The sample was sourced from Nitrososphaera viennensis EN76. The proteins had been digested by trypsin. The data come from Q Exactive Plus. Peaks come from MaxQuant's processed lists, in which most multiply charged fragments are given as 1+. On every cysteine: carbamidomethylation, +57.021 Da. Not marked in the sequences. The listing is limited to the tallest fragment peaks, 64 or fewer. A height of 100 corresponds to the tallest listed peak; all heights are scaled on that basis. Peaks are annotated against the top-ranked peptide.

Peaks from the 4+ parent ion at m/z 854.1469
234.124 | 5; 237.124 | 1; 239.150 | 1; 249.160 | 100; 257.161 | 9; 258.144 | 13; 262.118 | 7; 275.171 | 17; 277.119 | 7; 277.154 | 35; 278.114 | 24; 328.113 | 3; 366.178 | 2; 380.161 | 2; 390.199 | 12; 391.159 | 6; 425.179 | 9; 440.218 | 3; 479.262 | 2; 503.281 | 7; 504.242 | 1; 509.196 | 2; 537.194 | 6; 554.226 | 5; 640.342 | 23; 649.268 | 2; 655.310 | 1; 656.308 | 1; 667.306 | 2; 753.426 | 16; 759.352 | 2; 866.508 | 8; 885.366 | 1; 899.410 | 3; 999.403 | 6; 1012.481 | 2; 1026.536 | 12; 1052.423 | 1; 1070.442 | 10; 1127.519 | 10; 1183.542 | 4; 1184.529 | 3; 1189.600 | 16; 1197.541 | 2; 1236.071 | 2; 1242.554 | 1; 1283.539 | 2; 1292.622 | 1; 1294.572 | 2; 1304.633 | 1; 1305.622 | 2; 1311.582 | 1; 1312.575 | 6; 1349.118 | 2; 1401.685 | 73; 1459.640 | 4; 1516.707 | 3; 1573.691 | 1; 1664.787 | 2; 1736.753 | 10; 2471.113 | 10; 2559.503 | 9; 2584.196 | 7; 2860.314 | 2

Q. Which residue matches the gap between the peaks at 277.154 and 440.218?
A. Between the peaks lies a gap of 163.064, matching tyrosine (Y), for which the residue mass is 163.063.

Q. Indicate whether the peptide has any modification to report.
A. Negative.

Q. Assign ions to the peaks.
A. 275.171 = y2 +QK, 390.199 = y3 +D, 503.281 = y4 +L, 640.342 = y5 +H, 753.426 = y6 +I, 866.508 = y7 +I, 1026.536 = y8 +C, 1189.600 = y9 +Y, 1304.633 = y10 +D, 1401.685 = y11 +P, 1516.707 = y12 +D, 2471.113 = y20, 1236.071 = y20++, 2584.196 = y21 +L, 2860.314 = y23 +FE, 277.154 = b2 +YI, 440.218 = b3 +Y, 257.161 = y2-H2O, 258.144 = y2-NH3, 249.160 = a2, 234.124 = int. NF-CO, 262.118 = int. NF, 277.119 = int. FE, 278.114 = int. YN, 328.113 = int. DPD, 366.178 = int. HLD, 391.159 = int. NFE, 425.179 = int. YNF, 479.262 = int. IHLD, 504.242 = int. NFEL, 554.226 = int. YNFE, 649.268 = int. PDYCI

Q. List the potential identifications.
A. YIYNFELANDDKTYFDPDYCIIHLDQK (0.99)

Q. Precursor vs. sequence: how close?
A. Compared with the calculated m/z (854.1472), the error amounts to -0.4 ppm.

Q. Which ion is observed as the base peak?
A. Peak at m/z 249.160, assigned a2: the first 2 residues (YI), charge 1+, minus CO.

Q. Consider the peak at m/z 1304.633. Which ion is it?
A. It is y10 at m/z 1304.633: the last 10 residues (DYCIIHLDQK), charge 1+.